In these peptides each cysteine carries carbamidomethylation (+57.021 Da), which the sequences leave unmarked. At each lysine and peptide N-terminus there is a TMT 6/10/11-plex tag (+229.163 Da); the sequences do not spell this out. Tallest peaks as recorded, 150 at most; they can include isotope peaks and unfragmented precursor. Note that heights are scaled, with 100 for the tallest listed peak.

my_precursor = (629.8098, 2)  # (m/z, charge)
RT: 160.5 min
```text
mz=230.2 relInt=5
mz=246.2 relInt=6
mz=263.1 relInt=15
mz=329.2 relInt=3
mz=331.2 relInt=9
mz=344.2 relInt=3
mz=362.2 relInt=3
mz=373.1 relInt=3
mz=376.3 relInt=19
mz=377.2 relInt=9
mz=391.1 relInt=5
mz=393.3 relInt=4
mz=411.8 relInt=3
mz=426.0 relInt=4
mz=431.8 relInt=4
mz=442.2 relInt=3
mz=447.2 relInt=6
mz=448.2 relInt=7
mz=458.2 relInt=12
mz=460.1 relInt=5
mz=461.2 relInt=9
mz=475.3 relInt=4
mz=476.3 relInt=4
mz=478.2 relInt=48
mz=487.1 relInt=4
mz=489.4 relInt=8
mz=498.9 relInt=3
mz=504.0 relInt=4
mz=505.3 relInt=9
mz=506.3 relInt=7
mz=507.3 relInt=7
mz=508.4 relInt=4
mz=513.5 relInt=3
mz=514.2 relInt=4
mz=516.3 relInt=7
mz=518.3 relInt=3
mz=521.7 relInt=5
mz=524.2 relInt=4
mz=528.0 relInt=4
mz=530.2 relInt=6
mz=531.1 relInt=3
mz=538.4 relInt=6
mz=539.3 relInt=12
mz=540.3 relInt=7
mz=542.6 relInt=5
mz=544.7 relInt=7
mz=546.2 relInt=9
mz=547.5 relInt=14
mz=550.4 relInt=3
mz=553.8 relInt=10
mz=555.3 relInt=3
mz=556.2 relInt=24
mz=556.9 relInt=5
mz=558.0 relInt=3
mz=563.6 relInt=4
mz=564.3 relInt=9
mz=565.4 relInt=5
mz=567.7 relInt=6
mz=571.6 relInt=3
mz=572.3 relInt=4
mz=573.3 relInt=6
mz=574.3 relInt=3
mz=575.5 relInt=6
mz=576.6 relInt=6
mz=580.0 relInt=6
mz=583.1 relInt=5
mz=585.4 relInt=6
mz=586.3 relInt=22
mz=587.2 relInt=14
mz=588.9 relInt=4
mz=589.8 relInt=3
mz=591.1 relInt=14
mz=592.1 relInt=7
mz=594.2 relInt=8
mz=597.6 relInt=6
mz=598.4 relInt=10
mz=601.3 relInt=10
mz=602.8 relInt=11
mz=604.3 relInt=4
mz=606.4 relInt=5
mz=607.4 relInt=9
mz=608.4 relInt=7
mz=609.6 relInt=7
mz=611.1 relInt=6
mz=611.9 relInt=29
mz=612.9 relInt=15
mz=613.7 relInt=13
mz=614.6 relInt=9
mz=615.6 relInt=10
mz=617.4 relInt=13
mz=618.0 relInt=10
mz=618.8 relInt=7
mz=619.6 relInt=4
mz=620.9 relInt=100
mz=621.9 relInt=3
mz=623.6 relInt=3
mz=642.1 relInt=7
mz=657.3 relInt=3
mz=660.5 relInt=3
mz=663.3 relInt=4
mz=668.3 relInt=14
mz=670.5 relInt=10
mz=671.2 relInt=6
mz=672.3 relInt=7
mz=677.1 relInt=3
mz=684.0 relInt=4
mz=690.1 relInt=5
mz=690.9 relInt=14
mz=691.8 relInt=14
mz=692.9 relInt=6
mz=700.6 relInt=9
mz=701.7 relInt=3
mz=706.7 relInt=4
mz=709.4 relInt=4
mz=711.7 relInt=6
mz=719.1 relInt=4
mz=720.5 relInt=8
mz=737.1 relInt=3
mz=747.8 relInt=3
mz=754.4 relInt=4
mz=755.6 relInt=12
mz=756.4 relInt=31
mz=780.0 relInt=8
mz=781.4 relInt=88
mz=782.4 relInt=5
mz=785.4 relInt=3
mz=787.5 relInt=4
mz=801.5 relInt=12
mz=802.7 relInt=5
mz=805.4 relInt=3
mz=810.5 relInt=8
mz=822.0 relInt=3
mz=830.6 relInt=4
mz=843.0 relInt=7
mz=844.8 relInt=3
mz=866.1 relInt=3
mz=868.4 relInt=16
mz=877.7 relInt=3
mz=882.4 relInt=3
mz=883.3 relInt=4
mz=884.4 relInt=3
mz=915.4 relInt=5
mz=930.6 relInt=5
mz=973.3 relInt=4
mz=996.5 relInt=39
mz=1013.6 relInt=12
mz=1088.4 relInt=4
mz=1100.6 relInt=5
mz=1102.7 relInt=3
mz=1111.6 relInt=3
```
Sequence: YFQISQDE
Conf.: 95%
Mods: only the fixed ones
Elemental formula: C54[13C]4H84N11[15N]O19
Calculated monoisotopic mass: 1257.6080 Da
Error: -2.4 ppm
Share of listed intensity explained: 29%
Cleavages seen: 6 of 7
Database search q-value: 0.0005
Precursor neutral mass: 1257.605 Da
Peptide ends: one end was not made by the enzyme
Order not shown by the fragments: F2-Q3
Fragment ions:
ion	m/z
y2	263.1
y3	391.1
y4	478.2
y5	591.1
b1	393.3
b3	668.3
b4	781.4
b5	868.4
b6	996.5
b7	1111.6
y3-H2O	373.1
y4-H2O	460.1
y5-H2O	573.3
p-H2O^2	620.9
b4+i	782.4

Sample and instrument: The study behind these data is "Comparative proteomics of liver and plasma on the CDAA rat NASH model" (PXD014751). organism=Rattus norvegicus. The sample: strain: Han Wistar (RjHan:WI); time: 12 weeks on diet; diet: CDAA and CSAA animals mixed in one TMT plex. For digestion, trypsin was used. The instrument in this experiment was Orbitrap Fusion Lumos; ions were fragmented by CID. Expect fragment mass errors of up to 0.5 m/z.